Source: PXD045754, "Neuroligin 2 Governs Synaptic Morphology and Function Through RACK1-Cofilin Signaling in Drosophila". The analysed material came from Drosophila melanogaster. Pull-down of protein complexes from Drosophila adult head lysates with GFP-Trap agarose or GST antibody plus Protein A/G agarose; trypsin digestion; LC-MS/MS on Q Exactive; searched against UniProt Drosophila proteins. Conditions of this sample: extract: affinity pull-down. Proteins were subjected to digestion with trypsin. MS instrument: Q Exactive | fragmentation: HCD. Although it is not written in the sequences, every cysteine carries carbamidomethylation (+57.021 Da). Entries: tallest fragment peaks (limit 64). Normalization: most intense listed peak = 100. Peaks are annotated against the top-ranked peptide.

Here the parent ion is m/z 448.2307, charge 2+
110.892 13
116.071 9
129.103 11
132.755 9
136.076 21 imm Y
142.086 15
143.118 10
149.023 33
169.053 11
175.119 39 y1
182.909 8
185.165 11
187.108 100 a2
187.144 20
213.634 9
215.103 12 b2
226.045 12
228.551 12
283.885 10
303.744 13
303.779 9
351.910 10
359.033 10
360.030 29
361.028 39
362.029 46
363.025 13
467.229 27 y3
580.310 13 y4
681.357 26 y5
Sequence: DVTIYER
Conf.: 98%
Molecular formula: C39H62N10O14; Error: +2.4 ppm; Bonds covered: 4 of 6; From protein: Dihydropyrimidine dehydrogenase [NADP(+)] (su(r), Q4TWT4); Location: 210-216; Neutral mass: 894.447 Da; Order not shown by the fragments: D1-V2, Y5-E6